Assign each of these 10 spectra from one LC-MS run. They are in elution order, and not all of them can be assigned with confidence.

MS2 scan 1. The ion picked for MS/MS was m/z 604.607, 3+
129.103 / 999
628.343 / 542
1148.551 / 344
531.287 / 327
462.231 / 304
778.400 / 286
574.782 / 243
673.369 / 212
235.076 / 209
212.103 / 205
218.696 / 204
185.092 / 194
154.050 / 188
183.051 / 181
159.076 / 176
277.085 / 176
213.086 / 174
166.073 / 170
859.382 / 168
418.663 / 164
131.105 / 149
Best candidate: ASASM(+15.99)EAPDSASTKASER
Certainty: weak, 60%
Assignments:
159.076	b2
212.103	b3-H2O
462.231	y4
574.782	y11^2
673.369	y6-H2O
778.400	y7
1148.551	y11

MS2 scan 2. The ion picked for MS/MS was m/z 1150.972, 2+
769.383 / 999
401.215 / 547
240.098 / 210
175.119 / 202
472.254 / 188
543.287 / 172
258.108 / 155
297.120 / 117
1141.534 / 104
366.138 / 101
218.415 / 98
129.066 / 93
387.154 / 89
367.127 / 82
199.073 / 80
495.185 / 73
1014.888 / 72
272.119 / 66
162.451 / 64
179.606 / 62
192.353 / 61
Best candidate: EQGSEQEEQDEQDPEAAPER
Certainty: strong, 90%
PTMs: none
Assignments:
175.119	y1
240.098	b2-H2O
258.108	b2
297.120	b3-H2O
387.154	internal EQE
401.215	y3
472.254	y4
543.287	y5
769.383	y7

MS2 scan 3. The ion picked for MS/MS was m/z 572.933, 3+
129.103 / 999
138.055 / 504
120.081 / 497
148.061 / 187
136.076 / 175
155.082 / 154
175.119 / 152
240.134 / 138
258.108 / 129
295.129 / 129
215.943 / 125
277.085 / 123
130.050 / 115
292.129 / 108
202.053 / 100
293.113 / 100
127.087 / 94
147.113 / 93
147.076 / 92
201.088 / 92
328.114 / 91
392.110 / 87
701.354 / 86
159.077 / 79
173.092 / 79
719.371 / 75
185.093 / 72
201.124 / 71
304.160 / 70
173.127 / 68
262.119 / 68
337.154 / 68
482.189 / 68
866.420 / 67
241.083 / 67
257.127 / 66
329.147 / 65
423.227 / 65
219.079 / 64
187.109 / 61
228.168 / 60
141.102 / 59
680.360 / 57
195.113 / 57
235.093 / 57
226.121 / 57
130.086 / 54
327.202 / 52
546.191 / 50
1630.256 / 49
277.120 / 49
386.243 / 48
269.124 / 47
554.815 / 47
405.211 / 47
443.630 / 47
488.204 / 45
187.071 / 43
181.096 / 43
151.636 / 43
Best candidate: unidentified

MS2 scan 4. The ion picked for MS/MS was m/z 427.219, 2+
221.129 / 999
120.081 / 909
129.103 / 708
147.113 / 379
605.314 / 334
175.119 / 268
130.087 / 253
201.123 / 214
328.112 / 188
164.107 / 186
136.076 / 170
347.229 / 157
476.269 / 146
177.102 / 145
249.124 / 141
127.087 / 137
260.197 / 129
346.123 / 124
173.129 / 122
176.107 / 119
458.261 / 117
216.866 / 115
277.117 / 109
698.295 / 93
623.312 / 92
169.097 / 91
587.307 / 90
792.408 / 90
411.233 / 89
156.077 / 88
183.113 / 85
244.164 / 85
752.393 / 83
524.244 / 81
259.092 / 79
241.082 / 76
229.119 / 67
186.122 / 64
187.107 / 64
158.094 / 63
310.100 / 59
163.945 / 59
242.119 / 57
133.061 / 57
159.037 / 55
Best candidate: TFEESIK
Certainty: very strong, 98%
PTMs: none
Assignments:
120.081	immonium F
129.103	y1-H2O
130.087	y1-NH3
147.113	y1
173.129	internal SI-CO
183.113	internal SI-H2O
201.123	internal SI
221.129	a2
241.082	internal EE-H2O
249.124	b2
259.092	internal EE
260.197	y2
277.117	internal FE
328.112	internal EES-H2O
346.123	internal EES
347.229	y3
458.261	y4-H2O
476.269	y4
587.307	y5-H2O
605.314	y5
752.393	y6

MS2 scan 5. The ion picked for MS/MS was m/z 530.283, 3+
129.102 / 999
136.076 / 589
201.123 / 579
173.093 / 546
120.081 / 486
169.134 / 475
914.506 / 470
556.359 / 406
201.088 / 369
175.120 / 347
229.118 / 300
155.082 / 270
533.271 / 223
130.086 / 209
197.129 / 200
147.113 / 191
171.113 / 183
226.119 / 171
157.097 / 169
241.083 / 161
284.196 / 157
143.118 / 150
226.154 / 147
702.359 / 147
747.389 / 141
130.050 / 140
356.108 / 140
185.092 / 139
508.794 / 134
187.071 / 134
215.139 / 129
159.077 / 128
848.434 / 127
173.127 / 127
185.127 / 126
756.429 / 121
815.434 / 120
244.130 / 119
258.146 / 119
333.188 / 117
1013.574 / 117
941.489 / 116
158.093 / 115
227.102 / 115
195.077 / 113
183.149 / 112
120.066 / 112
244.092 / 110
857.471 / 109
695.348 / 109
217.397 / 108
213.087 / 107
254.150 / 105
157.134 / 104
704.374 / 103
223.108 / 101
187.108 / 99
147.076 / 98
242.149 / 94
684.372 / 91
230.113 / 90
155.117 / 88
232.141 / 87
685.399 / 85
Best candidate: no reliable match

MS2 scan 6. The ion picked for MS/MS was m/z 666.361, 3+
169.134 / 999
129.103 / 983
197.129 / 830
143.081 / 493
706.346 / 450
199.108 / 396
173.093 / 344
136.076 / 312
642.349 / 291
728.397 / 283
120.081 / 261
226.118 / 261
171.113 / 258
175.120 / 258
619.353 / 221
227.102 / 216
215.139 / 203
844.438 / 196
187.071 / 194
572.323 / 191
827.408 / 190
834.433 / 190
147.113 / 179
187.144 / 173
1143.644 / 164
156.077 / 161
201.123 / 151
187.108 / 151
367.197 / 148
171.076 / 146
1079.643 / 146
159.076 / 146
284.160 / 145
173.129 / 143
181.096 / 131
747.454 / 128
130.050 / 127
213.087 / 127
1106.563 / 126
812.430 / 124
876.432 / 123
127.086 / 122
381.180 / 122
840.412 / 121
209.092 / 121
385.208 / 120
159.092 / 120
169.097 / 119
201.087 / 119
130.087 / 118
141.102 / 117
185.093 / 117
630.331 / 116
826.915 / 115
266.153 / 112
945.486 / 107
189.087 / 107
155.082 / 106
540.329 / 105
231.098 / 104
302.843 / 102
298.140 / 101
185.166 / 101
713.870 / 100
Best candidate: AAEPVSTPTPVIKPEVSM(+15.99)K
Certainty: strong, 90%
PTMs: oxidation on M18
Assignments:
129.103	y1-H2O
130.087	y1-NH3
143.081	b2
147.113	y1
381.180	y3
540.329	y10-CH4SO^2
572.323	y10^2
642.349	y6-CH4SO
706.346	y6
834.433	y7
1079.643	y10-CH4SO
1143.644	y10

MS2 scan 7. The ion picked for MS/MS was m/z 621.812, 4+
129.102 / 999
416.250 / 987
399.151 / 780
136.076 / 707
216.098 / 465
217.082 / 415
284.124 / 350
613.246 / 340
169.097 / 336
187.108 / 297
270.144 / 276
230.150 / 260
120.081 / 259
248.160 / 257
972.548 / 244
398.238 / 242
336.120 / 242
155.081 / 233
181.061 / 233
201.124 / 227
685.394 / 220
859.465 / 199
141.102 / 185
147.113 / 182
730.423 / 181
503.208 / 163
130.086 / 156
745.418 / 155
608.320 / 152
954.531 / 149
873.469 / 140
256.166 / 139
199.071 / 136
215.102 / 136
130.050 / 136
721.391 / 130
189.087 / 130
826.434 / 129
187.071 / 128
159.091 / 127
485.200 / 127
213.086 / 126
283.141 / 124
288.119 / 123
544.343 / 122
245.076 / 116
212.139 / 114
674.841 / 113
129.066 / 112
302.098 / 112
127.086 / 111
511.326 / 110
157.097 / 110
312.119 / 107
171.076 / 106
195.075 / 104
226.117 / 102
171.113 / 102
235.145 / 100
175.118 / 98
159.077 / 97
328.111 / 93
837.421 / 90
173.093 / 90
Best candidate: SQTDAPGEDVDPATKLEWKPATK
Certainty: strong, 90%
PTMs: none
Assignments:
129.102	y1-H2O
130.086	y1-NH3
147.113	y1
159.091	immonium W
199.071	b2-NH3
216.098	b2
226.117	internal APG
230.150	y2-H2O
248.160	y2
270.144	internal PAT
284.124	internal DAP
288.119	internal TDA
302.098	internal GED
398.238	y4-H2O
399.151	internal PGED
416.250	y4
485.200	b5-H2O
503.208	b5
511.326	internal PATKL
544.343	y5
613.246	internal PGEDVD
685.394	y12^2
730.423	y6
859.465	y7
954.531	y8-H2O
972.548	y8

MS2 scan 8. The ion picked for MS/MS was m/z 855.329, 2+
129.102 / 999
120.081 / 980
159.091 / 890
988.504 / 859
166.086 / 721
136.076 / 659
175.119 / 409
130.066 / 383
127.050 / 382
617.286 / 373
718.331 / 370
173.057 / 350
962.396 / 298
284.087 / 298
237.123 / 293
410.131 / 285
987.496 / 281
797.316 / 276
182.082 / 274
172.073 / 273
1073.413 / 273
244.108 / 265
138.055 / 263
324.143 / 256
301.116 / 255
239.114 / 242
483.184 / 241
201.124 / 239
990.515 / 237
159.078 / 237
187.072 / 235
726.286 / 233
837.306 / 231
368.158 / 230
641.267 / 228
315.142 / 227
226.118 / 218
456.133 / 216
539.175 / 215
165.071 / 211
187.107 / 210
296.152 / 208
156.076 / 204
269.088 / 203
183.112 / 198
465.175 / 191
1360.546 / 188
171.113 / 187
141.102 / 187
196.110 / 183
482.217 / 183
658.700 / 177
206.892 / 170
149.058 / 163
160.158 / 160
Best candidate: unknown

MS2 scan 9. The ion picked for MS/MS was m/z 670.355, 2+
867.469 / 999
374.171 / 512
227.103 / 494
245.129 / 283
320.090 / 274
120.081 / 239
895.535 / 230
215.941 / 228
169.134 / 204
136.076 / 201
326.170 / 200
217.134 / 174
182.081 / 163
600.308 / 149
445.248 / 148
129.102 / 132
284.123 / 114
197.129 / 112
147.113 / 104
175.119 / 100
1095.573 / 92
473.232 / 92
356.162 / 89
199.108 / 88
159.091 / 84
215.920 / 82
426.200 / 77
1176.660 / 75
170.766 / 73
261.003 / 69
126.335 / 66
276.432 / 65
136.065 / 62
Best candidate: FPEVPVAPGEAAR
Certainty: strong, 90%
PTMs: none
Assignments:
120.081	immonium F
169.134	internal VP-CO
175.119	y1
197.129	internal VP
199.108	internal PE-CO
217.134	a2
227.103	internal PE
245.129	b2
284.123	internal PGE
326.170	internal PEV
356.162	b3-H2O
374.171	b3
426.200	internal PGEAA
600.308	y6
867.469	y9
1095.573	y11

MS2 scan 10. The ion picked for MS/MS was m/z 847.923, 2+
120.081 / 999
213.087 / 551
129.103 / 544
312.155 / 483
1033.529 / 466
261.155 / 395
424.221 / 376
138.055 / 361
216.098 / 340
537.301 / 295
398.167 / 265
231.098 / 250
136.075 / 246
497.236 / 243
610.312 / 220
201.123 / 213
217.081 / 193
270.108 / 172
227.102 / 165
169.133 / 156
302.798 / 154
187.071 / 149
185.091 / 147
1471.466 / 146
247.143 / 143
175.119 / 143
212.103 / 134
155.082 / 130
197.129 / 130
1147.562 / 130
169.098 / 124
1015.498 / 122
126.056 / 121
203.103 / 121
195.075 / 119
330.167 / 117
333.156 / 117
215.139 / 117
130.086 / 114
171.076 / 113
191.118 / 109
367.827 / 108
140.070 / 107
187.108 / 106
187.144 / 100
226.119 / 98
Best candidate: ETVFANPGDQVIYGGK
Certainty: strong, 90%
PTMs: none
Assignments:
120.081	immonium F
129.103	y1-H2O
130.086	y1-NH3
136.075	immonium Y
155.082	internal PG
187.108	y2-NH3
201.123	internal TV
203.103	a2
212.103	internal NP
213.087	b2-H2O
231.098	b2
247.143	internal VF
261.155	y3
270.108	internal PGD
312.155	b3-H2O
330.167	b3
333.156	internal FAN
398.167	internal PGDQ
424.221	y4
497.236	internal PGDQV
537.301	y5
1033.529	y10
1147.562	y11

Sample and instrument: Conditions of this sample: material: conidial surface peptides (trypsin shaving); medium: potato dextrose agar. Digested with trypsin. Instrument of acquisition: Q Exactive HF.